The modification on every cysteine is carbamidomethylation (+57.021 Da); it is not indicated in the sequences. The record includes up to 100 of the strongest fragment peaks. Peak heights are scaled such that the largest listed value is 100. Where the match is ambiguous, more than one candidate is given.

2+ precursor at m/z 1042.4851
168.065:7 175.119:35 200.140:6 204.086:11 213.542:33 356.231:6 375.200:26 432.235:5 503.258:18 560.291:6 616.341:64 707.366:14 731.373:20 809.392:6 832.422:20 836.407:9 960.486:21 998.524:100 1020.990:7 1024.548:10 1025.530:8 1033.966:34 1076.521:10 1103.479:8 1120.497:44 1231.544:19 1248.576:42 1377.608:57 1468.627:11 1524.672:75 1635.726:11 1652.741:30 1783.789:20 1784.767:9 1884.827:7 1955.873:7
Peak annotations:
| m/z | ion |
|---|---|
| 175.119 | y1 +R |
| 375.200 | y3 +AE |
| 503.258 | y4 +Q |
| 616.341 | y5 +L |
| 731.373 | y6 +D |
| 832.422 | y7 +T |
| 960.486 | y8 +Q |
| 1120.497 | y9 +C |
| 1248.576 | y10 +Q |
| 1377.608 | y11 +E |
| 1524.672 | y12 +F |
| 1652.741 | y13 +Q |
| 1783.789 | y14 +M |
| 1884.827 | y15 +T |
| 1955.873 | y16 +A |
| 200.140 | b2 +KA |
| 432.235 | b4 +TM |
| 560.291 | b5 +Q |
| 707.366 | b6 +F |
| 836.407 | b7 +E |
| 1468.627 | b12 |
| 1103.479 | y9-NH3 |
| 1231.544 | y10-NH3 |
| 1635.726 | y13-NH3 |
| 1033.966 | precursor-NH3 2+ |
Likeliest peptide: KATMQFEQCQTDLQAER (confidence 99%)
Modified residues: only the fixed ones
Monoisotopic mass: 2082.9463 Da
Protein: Myosin motor domain-containing protein (DPMN_026642, A0A9D4RDQ0)
Protein's organism: Dreissena polymorpha
Measured neutral mass: 2082.956 Da

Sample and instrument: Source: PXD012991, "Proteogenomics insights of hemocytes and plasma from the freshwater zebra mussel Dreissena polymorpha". The sample is from Dreissena polymorpha. Digestion enzyme: trypsin. Acquisition was done on Q Exactive.